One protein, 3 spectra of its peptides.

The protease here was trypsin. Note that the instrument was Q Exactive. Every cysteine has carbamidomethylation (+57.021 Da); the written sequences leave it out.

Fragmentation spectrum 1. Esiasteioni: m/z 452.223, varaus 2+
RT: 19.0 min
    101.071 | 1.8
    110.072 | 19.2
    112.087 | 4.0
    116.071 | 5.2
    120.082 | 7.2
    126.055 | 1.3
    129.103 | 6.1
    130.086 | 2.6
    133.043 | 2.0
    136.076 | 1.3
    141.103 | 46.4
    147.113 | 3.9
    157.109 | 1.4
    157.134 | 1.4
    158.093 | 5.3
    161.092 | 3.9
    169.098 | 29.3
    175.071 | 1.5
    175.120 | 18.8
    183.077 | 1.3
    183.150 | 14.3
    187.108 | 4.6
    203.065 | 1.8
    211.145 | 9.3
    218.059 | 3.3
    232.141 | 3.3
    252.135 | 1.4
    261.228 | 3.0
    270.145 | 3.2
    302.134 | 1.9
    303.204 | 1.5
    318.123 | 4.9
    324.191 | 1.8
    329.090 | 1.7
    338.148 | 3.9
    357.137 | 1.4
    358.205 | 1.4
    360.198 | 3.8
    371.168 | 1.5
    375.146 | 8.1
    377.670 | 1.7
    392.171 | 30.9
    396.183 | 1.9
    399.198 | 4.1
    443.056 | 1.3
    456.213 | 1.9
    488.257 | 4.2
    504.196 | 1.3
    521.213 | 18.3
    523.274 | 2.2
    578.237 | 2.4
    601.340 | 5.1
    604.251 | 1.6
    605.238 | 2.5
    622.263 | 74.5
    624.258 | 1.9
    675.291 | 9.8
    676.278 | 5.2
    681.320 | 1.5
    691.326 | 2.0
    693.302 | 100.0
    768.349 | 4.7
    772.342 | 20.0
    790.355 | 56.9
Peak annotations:
112.09	imm R-17
133.04	imm C(cam)
141.10	int(PA-28)
157.11	y1-18
158.09	y1-17
169.10	int(PA)
175.12	y1
183.15	a2
211.15	b2
218.06	int(GC)
252.14	int(PAT-18)
270.15	int(PAT)
318.12	y2-17
338.15	y6-18^2+
375.15	y3-17
392.17	y3
456.21	int(PATEG)
504.20	y4-17
521.21	y4
604.25	y5-18
605.24	y5-17
622.26	y5
675.29	y6-18
676.28	y6-17
693.30	y6
772.34	y7-18
790.36	y7
Best hit: LPATEGCR
Match probability: 99%
Probable co-eluting peptide: SDVIQGQR (2+), giving b2 203.07, b3 302.13, y3 360.20, y4 488.26, y5 601.34

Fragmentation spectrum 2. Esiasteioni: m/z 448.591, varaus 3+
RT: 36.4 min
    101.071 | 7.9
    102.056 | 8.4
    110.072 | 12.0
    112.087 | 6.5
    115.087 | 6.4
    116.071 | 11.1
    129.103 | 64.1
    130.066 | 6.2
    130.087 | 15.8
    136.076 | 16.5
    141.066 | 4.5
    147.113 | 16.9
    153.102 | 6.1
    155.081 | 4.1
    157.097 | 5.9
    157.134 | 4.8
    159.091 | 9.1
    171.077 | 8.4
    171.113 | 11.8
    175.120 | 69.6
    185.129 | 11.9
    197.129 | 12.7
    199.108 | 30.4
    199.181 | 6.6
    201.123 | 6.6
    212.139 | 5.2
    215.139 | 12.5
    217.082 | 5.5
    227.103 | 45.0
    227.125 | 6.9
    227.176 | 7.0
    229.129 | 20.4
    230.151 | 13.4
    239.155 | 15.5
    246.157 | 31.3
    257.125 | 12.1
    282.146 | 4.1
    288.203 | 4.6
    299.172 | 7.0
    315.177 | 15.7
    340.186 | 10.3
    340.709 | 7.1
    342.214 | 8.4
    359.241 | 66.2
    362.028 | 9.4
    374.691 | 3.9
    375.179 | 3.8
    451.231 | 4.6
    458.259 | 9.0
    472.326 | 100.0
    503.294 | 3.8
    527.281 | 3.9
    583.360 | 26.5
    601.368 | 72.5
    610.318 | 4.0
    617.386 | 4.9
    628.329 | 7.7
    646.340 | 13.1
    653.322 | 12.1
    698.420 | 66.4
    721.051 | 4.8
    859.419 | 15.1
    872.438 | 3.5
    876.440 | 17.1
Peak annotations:
102.06	imm E
112.09	imm R-17
157.13	int(LA-28)
175.12	y1
185.13	int(LA)
199.11	int(PE-28)
199.18	int(IL-28)
212.14	b2-18
217.08	int(DT)
227.10	int(PE)
227.18	int(IL)
229.13	y2-17
230.15	b2
246.16	y2
340.19	int(PEI)
340.71	y6-18^2+
342.21	y3-17
359.24	y3
458.26	b4
472.33	y4
583.36	y5-18
601.37	y5
628.33	b6-18
646.34	b6
698.42	y6
872.44	b8
Best hit: TKLDTSPEILAR
Match probability: 98%

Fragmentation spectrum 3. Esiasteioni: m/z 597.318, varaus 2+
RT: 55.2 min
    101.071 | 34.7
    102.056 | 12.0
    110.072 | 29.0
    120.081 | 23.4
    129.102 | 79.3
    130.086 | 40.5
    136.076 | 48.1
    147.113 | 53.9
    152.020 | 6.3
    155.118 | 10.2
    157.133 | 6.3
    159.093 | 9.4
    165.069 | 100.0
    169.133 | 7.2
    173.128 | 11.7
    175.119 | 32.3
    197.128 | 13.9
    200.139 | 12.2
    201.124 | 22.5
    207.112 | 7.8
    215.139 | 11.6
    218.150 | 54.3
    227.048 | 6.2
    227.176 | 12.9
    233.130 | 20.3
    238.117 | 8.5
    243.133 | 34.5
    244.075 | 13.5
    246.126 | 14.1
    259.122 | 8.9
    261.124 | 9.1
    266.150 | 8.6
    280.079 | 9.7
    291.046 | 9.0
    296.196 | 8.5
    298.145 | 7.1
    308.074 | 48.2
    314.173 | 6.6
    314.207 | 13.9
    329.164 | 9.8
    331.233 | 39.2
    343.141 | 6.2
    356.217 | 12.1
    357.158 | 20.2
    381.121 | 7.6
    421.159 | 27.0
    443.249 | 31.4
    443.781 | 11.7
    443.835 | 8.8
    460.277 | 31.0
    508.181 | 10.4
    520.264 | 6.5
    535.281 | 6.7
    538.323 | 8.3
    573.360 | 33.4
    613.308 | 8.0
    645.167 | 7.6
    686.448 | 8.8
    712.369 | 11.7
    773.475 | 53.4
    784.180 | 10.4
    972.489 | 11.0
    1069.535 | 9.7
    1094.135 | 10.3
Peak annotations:
102.06	imm E
129.10	y1-18
130.09	y1-17
147.11	y1
200.14	y2-18
201.12	y2-17
218.15	y2
244.08	b2-64
280.08	a2
308.07	b2
314.17	int(ELA)
314.21	y3-17
331.23	y3
356.22	int(IIE)
357.16	b3-64
421.16	b3
443.25	y4-17
443.78	y8^2+
460.28	y4
573.36	y5
686.45	y6
773.48	y7
Best hit: M[Oxidation]CLSIIELAK
Match probability: 99%
Probable co-eluting peptide: M[Oxidation]ISFNIPPYVETAHR (3+), giving y1 175.12, b2 261.12, y5 613.31, y6 712.37, y8 972.49, y9 1069.54

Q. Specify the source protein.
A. Peptidase T (pepT, A0A0B7GVF1, Treponema phagedenis).

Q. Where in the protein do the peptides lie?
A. LPATEGCR (70-77), TKLDTSPEILAR (330-341), MCLSIIELAK (399-408).

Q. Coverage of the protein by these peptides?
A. Of the 413 residues in the protein, the peptides cover 30, or 7%.